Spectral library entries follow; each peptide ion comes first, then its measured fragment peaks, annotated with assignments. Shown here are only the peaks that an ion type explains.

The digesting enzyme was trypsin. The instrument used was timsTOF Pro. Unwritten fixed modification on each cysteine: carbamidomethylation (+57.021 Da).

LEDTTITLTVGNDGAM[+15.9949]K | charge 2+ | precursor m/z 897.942
422.208, 6 <y_4>
431.213, 12 <a_4>
459.203, 9 <b_4>
532.260, 6 <a_5>
542.243, 47 <b_5-H2O>
560.253, 28 <b_5>
651.272, 12 <y_6>
655.328, 34 <b_6-H2O>
673.337, 19 <b_6>
708.297, 56 <y_7>
743.367, 7 <y_8-CH4SO>
746.393, 5 <a_7>
756.376, 31 <b_7-H2O>
774.388, 27 <b_7>
807.363, 39 <y_8>
844.408, 14 <y_9-CH4SO>
869.466, 24 <b_8-H2O>
889.435, 23 <prec-NH3^2>
890.388, 9 <y_9-H2O>
908.409, 100 <y_9>
970.509, 11 <b_9-H2O>
1021.495, 26 <y_10>
1058.547, 13 <y_11-CH4SO>
1069.574, 7 <b_10-H2O>
1104.526, 12 <y_11-H2O>
1122.543, 96 <y_11>
1235.636, 37 <y_12>
1794.881, 53 <prec>
Probability: 0.99

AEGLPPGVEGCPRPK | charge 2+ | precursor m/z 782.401
258.107, 7 <b_3>
343.195, 3 <a_4>
371.189, 2 <b_4>
497.321, 1 <y_4>
714.372, 3 <y_6>
843.413, 4 <y_7>
999.498, 2 <y_9>
1096.555, 11 <y_10>
1193.607, 100 <y_11>
1563.792, 33 <prec>
Probability: 0.99

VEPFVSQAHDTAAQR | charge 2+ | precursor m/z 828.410
326.166, 1 <b_3>
344.195, 3 <int PFV>
445.245, 1 <y_4>
542.759, 3 <y_10^2>
546.297, 3 <y_5>
572.305, 4 <b_5>
592.296, 8 <y_11^2>
661.325, 3 <y_6>
665.828, 1 <y_12^2>
778.880, 2 <y_14^2>
798.384, 6 <y_7>
869.423, 9 <y_8>
997.473, 5 <y_9>
1084.514, 6 <y_10>
1183.591, 3 <y_11>
1409.685, 4 <y_13-H2O>
1427.701, 100 <y_13>
1538.736, 9 <y_14-H2O>
1655.810, 59 <prec>
Probability: 0.99